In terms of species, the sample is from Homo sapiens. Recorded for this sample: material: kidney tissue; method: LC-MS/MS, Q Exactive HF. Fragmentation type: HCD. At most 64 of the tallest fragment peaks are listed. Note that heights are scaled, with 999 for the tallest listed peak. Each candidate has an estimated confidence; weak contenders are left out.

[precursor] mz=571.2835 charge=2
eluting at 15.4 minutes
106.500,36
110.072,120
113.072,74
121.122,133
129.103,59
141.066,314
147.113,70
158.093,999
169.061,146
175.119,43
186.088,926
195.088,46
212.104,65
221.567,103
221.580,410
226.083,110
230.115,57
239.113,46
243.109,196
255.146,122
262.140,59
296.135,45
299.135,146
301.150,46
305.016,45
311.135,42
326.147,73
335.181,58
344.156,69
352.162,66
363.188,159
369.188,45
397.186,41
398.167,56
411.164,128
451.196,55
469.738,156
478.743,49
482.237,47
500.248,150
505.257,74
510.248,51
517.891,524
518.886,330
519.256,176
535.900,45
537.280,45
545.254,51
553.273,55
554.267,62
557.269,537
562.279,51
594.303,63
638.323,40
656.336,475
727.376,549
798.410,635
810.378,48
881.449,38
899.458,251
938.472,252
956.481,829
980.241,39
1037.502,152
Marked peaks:
| m/z | ion |
|---|---|
| 147.113 | y1 |
| 262.140 | y2 |
| 363.188 | y3 |
| 500.248 | y4 |
| 557.269 | y5 |
| 656.336 | y6 |
| 727.376 | y7 |
| 798.410 | y8 |
| 899.458 | y9 |
| 956.481 | y10 |
| 478.743 | y10++ |
| 186.088 | b2 |
| 243.109 | b3 |
| 344.156 | b4 |
| 129.103 | y1-H2O |
| 482.237 | y4-H2O |
| 638.323 | y6-H2O |
| 881.449 | y9-H2O |
| 938.472 | y10-H2O |
| 469.738 | y10-H2O++ |
| 505.257 | y11-H2O++ |
| 169.061 | b2-NH3 |
| 226.083 | b3-NH3 |
| 326.147 | b4-H2O |
| 397.186 | b5-H2O |
| 398.167 | b5-NH3 |
| 158.093 | a2 |
| 562.279 | prec-H2O++ |
| 195.088 | int(GH) |
| 212.104 | int(AGT-H2O) |
| 230.115 | int(AGT) |
| 239.113 | int(HT) |
| 296.135 | int(GHT) |
| 301.150 | int(AGTA) |
| 411.164 | int(GHTD) |
| 110.072 | immonium H |
Peptide: NAGTAAVGHTDK (confidence 99%)
PTMs: none | Formula: C46H76N16O18 | Monoisotopic mass: 1140.5523 Da | Matched intensity: 70% | Cleavages seen: 10 of 11 | Measured neutral mass: 1140.552 Da | Order not fixed by the main ion series: N1-A2